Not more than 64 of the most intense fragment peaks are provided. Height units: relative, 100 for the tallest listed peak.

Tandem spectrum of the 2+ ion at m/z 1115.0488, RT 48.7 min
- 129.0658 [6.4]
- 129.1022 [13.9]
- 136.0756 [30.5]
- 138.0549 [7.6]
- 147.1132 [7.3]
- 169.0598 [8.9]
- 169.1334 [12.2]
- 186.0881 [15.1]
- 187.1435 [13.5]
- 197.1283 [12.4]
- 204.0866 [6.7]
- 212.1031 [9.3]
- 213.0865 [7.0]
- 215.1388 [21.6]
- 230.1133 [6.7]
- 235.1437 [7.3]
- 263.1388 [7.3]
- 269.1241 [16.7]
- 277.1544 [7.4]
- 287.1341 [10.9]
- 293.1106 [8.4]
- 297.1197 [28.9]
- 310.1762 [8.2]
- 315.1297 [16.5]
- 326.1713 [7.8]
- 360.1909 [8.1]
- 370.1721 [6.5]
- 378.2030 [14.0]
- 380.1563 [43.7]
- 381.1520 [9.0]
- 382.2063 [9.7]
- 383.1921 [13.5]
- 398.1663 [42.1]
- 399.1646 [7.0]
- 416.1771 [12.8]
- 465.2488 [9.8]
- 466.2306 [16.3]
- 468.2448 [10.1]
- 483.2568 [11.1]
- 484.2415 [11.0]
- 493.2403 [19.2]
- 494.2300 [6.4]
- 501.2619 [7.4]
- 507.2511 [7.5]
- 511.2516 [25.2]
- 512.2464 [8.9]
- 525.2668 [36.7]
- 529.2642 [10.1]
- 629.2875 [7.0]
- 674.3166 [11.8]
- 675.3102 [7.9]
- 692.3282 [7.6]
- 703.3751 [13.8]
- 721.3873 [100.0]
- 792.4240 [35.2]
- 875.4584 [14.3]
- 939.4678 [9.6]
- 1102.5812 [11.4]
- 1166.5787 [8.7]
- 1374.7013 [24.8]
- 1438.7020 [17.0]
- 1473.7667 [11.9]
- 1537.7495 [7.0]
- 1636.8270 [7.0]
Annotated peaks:
ion	m/z
y1-H2O	129.10
Y immonium	136.08
y1	147.11
b2-H2O	169.06
PV-CO internal	169.13
GQ internal	186.09
TL-CO internal	187.14
PV internal	197.13
QT-H2O internal	212.10
TL internal	215.14
QT internal	230.11
YV-CO internal	235.14
YV internal	263.14
LY internal	277.15
a3	287.13
b3-H2O	297.12
y2	310.18
b3	315.13
TLY-H2O internal	360.19
TLY internal	378.20
b4-H2O	398.17
b4	416.18
y4	468.24
y5-H2O	507.25
b5-H2O	511.25
y5	525.27
b5	529.26
b6-H2O	674.32
b6	692.33
y7-H2O	703.38
y7	721.39
y8	792.42
y9-CH4SO	875.46
y9	939.47
y12	1166.58
y15-CH4SO	1374.70
y15	1438.70
y16-CH4SO	1473.77
y17-CH4SO	1636.83
Candidate sequences:
* EGQTLYVGTNGGLM(ox)APVGGTYK 99%
Modifications: oxidation on M14 | Mass error: +2.1 ppm | Intensity explained: 71% | Cleavages seen: 13 of 21 | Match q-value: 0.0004 | Protein: SMP-30/Gluconolactonase/LRE-like region domain-containing protein (NFIA_095630, A1DAQ3) | Location: 335-356 | Residues the ladder does not order: E1-Q3, G8-N10, G11-L13, P16-V17, G19-T20

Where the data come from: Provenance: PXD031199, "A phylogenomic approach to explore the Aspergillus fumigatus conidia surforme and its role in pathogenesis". Sample details: material: conidial surface peptides (trypsin shaving); medium: potato dextrose agar. Protease for the digest: trypsin. Instrument = Q Exactive HF.